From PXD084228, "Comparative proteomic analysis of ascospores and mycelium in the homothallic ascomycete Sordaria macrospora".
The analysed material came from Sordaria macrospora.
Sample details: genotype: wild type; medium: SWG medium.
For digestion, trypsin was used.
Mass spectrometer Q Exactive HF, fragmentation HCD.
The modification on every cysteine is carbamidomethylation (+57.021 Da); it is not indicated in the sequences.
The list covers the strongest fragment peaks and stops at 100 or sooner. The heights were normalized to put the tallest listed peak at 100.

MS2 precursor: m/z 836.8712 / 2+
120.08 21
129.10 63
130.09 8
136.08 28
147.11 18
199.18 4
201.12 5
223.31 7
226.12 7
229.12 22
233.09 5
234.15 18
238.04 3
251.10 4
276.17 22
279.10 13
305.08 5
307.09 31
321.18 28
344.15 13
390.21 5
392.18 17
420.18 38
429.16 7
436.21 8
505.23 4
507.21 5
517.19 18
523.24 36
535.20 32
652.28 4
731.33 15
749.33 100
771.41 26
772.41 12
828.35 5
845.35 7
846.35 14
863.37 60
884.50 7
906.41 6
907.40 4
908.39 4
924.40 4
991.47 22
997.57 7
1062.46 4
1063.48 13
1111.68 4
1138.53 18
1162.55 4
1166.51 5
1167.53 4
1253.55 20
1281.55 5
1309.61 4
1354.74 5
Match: (fo)-YDLDFKNPESDSSK (confidence 90%)
Modified residues: formylation on the N-terminus | Formula: C72H105N17O29 | Error: +0.9 ppm | Cleavages seen: 12 of 13 | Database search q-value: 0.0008 | Protein's organism: Sordaria macrospora | Order not shown by the fragments: Y1-D2
Marked peaks:
  120.08 imm(F)
  129.10 y1-H2O
  130.09 y1-NH3
  136.08 imm(Y)
  147.11 y1
  201.12 internal-DL-CO
  229.12 internal-DL
  234.15 y2
  276.17 internal-FK
  279.10 a2
  307.09 b2
  321.18 y3
  344.15 internal-DLD
  390.21 internal-FKN
  392.18 a3
  420.18 b3
  429.16 internal-PESD
  436.21 y4
  505.23 y5-H2O
  507.21 a4
  517.19 b4-H2O
  523.24 y5
  535.20 b4
  652.28 y6
  731.33 y7-H2O
  749.33 y7
  828.35 precursor-NH3^2+
  846.35 y8-NH3
  863.37 y8
  924.40 b7
  991.47 y9
  1138.53 y10
  1253.55 y11